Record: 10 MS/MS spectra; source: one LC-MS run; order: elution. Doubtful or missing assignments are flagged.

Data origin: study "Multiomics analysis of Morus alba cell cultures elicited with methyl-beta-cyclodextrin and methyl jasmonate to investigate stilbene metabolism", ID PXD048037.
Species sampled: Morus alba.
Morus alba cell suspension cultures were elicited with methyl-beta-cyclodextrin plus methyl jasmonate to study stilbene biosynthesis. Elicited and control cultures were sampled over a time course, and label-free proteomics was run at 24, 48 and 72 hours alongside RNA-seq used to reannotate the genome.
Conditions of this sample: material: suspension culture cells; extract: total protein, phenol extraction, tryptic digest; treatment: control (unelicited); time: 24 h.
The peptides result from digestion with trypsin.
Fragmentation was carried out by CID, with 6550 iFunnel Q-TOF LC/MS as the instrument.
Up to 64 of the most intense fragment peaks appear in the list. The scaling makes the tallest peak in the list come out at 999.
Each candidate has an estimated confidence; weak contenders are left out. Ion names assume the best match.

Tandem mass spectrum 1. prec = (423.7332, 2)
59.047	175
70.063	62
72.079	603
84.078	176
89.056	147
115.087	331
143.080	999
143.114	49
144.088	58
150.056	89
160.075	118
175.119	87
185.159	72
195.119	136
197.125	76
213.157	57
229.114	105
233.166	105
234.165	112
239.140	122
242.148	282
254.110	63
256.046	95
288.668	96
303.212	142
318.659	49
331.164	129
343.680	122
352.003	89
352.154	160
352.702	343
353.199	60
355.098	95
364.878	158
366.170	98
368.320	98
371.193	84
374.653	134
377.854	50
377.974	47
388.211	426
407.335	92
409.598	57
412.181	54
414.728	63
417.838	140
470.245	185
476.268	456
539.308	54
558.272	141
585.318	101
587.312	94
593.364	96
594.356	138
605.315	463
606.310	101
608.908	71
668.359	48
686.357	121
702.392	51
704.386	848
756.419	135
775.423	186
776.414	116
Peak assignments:
imm V 72.08
a2+ 115.09
b2+ 143.08
b3+ 242.15
b4+ 371.19
y7++ 388.21
p-H2O++ 414.73
y4+ 476.27
b6+ 585.32
y5-H2O+ 587.31
y5+ 605.32
y6-H2O+ 686.36
y6+ 704.39
y7+ 775.42
Assignment: AAVETLDK (confidence 0.90)
Mods: none | Formula: C36H63N9O14 | Precursor mass error: +2.8 ppm | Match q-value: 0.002 | Cleavage: one end was not made by the enzyme

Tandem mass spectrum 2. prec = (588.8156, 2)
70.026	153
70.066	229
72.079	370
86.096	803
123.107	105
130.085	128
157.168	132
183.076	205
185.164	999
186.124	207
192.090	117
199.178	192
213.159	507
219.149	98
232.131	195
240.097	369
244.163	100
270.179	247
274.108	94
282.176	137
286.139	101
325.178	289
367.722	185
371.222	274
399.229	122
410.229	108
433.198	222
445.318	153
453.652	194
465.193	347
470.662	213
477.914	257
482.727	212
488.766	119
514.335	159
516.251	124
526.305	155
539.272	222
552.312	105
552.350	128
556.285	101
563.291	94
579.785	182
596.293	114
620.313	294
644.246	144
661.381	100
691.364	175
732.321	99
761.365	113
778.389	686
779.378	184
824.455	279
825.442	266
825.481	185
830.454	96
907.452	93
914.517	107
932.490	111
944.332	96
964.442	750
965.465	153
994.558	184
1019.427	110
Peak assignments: no ion series assigned
Assignment: not identified

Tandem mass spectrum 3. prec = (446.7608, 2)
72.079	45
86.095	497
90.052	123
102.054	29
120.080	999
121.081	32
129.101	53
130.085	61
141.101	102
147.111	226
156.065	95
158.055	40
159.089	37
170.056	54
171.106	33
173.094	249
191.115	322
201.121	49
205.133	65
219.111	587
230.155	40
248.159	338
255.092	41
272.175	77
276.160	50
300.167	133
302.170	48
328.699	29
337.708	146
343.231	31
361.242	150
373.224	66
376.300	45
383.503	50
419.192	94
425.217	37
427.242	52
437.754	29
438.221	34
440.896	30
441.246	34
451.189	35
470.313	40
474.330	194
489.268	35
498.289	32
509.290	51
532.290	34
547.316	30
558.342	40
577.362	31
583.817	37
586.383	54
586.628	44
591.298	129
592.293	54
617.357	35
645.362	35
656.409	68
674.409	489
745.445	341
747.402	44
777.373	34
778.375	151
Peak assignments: no ion series assigned
Assignment: unidentified

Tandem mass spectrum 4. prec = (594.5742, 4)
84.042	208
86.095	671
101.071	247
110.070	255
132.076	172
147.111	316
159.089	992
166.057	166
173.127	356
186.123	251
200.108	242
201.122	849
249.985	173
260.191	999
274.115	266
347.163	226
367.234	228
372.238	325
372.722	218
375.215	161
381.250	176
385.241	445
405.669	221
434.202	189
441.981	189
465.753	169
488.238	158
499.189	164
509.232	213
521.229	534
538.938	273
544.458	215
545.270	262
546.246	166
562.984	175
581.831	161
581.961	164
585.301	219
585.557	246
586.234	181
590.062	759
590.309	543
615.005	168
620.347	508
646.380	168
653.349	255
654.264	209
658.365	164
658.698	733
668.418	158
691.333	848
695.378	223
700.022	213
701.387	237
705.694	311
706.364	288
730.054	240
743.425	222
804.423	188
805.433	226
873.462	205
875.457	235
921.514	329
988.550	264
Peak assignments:
imm Q-NH3 84.04
imm L/I 86.10
imm Q 101.07
imm H 110.07
y1+ 147.11
imm W 159.09
y2+ 260.19
b2+ 274.12
y3+ 375.22
b4-NH3+ 499.19
p-NH3++++ 590.06
p-NH3++++ M+1 590.31
y19+++ 620.35
y6+ 646.38
y20+++ 658.37
y20+++ M+1 658.70
b14++ 691.33
b21+++ 705.69
y22+++ 730.05
y7+ 743.43
y19-NH3++ 921.51
Assignment: WSQNPGASSIGKPAIHPATVDLK via the M+1 peak (confidence 0.35)

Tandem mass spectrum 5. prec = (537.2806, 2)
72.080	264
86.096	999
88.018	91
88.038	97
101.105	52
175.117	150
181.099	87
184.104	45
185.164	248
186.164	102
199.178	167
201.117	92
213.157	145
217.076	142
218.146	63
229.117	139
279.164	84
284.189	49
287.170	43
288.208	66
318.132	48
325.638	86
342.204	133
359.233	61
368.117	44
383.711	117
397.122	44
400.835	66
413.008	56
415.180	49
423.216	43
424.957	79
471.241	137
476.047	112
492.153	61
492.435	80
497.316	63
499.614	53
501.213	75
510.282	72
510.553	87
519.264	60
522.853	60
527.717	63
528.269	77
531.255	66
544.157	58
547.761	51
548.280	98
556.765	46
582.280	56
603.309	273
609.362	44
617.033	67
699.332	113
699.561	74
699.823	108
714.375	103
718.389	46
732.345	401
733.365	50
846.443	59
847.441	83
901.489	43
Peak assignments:
imm L/I 86.10
a1+ 88.04
y1+ 175.12
b2+ 229.12
y2+ 288.21
b3+ 342.20
y3+ 359.23
y7++ 423.22
b4+ 471.24
p-H2O++ 528.27
b5-H2O+ 582.28
y5+ 603.31
y6+ 732.35
Assignment: [Formyl]-SLLEEDAIR (confidence 0.75); alternatively S[Formyl]LLEEDAIR (confidence 0.15)
The fragments leave the site open.

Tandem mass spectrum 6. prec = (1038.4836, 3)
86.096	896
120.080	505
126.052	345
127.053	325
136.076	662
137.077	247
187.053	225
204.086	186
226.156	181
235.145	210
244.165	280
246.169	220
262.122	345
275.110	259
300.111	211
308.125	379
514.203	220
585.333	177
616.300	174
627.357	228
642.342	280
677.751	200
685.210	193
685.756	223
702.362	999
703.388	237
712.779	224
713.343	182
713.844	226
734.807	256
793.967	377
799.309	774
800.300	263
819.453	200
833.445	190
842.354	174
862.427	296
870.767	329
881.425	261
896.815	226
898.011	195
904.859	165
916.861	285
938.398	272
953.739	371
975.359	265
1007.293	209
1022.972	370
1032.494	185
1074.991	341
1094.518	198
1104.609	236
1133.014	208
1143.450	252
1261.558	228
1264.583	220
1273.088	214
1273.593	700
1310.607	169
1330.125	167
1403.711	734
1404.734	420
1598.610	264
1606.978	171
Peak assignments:
imm L/I 86.10
imm F 120.08
imm Y 136.08
y2-H2O+ 226.16
y2+ 244.17
b3+ 308.13
y5+ 585.33
y13++ 702.36
y7+ 833.45
y19++ 1094.52
y10+ 1104.61
y22-NH3++ 1264.58
y22++ 1273.09
y23++ 1330.13
y13+ 1403.71
Assignment: SGYFNPEMEEYVEIPSDTGITFNVQPK and a sodium ion in place of a proton (+21.982 Da), position not fixed by the fragments (confidence 0.40)

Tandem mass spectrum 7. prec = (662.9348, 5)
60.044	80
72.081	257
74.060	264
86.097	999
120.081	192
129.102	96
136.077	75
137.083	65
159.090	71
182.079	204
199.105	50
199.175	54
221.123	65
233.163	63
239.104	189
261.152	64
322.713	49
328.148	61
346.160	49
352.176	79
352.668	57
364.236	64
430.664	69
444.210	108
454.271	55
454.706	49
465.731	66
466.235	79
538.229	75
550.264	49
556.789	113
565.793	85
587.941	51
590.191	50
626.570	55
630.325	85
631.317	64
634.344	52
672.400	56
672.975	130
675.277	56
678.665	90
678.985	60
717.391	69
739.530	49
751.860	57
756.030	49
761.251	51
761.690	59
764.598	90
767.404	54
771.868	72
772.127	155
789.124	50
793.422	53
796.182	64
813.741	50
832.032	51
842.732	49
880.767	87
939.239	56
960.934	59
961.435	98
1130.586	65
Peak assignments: no ion series assigned
Assignment: no reliable match

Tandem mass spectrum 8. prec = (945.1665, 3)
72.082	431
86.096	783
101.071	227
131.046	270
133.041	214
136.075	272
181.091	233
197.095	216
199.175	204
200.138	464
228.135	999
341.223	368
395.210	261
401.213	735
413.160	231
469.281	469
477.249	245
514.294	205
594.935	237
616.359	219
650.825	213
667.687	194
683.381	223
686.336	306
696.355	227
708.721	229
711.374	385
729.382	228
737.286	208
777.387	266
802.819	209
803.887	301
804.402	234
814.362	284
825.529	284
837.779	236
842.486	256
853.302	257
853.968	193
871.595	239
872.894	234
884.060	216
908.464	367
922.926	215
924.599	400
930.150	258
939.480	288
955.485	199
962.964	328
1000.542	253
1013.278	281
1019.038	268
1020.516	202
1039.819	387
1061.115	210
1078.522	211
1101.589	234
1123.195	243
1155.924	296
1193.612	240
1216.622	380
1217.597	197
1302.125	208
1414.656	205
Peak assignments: no ion series assigned
Assignment: none found

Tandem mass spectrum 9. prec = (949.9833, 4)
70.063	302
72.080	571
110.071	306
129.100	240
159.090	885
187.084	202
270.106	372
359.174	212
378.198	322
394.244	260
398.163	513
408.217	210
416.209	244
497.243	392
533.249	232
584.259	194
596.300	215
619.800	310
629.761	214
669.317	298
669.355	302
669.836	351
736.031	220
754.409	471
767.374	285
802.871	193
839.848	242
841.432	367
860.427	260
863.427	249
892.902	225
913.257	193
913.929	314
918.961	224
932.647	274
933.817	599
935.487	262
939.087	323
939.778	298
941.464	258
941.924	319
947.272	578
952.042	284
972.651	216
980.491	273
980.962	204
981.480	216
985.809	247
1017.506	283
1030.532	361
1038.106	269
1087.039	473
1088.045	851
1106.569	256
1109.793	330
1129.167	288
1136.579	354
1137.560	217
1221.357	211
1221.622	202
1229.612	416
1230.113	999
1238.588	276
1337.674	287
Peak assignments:
imm P 70.06
imm V 72.08
imm H 110.07
y1-H2O+ 129.10
imm W 159.09
b3-H2O+ 270.11
internal PGEN 398.16
b4+ 416.21
b12++ 619.80
b7+ 754.41
b8+ 841.43
b16-NH3++ 860.43
y18++ 980.49
y10-H2O+ 1017.51
y20++ 1087.04
b11-H2O+ 1106.57
y21++ 1136.58
y22++ 1229.61
y22++ M+1 1230.11
b12+ 1238.59
b13+ 1337.67
Assignment: ASEKPQLSPGENVWVNVDILMTHDVC[Carbamidomethyl]GPGSIGIFK via the M+2 peak (confidence 0.60)

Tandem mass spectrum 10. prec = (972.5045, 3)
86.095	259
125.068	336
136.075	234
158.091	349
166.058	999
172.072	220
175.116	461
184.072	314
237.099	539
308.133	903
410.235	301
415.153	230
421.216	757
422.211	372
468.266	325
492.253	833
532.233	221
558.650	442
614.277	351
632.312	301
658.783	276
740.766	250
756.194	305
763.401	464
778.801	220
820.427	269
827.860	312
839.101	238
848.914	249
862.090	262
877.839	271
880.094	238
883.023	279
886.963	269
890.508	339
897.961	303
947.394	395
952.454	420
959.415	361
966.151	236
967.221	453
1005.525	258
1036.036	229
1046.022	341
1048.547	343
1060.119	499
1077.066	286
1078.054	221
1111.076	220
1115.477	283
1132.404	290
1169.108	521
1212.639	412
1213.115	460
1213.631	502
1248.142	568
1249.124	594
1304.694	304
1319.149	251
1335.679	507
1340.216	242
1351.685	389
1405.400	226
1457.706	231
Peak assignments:
imm L/I 86.10
imm Y 136.08
y1-NH3+ 158.09
b1+ 166.06
y1+ 175.12
b2+ 237.10
b3+ 308.13
b4+ 421.22
b5+ 492.25
b7-H2O+ 632.31
b8+ 763.40
b9+ 820.43
y14++ 897.96
y17++ 1048.55
y18++ 1077.07
y20++ 1169.11
y21++ 1212.64
y22++ 1248.14
y23++ 1304.69
b24++ 1335.68
y24++ 1340.22
y11+ 1351.69
Assignment: [Formyl]-HAALASALGSLTWEKPLYSEFQQLAR (confidence 0.40)